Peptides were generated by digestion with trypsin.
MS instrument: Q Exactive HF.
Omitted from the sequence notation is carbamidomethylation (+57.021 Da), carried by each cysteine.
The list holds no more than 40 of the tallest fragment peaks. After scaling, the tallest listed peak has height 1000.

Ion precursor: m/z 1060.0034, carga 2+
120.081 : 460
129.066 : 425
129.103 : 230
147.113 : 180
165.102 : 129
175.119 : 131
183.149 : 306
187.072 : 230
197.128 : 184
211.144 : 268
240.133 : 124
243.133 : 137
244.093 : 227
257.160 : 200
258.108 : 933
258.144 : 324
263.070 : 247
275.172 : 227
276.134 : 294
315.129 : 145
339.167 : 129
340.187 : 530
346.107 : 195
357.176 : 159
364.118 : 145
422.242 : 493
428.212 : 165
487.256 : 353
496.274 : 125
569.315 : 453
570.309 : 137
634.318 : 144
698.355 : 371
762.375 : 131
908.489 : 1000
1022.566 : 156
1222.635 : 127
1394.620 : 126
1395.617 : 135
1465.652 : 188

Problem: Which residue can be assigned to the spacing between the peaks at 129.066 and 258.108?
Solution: Between the peaks lies a gap of 129.042, matching glutamate (E), for which the residue mass is 129.043.

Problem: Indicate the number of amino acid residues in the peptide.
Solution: 18 amino acid residues.

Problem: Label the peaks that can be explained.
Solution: 147.113 is y1 +K | 275.172 is y2 +Q | 422.242 is y3 +F | 569.315 is y4 +F | 698.355 is y5 +E | 908.489 is y7 +PI | 1222.635 is y10 +SNL | 129.066 is b2 +AG | 258.108 is b3 +E | 129.103 is y1-H2O | 257.160 is y2-H2O | 258.144 is y2-NH3 | 183.149 is internal LP-CO | 187.072 is internal GE | 211.144 is internal LP | 243.133 is internal EI | 263.070 is internal DM(+15.99) | 276.134 is internal FQ | 340.187 is internal PIE | 346.107 is internal DM(+15.99)T-H2O | 364.118 is internal DM(+15.99)T | 487.256 is internal PIEF | 120.081 is imm F

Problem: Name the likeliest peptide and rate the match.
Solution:
1) AGEIDM(+15.99)TYSNLPIEFFQK: 99%

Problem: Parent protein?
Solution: Periplasmic oligopeptide-binding protein OppA (oppA, B4EXB0, Proteus mirabilis), residues 265 to 282.

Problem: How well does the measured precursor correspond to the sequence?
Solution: A theoretical m/z of 1060.0063 puts the error at -2.7 ppm.

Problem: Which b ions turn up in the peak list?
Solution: b2 and b3.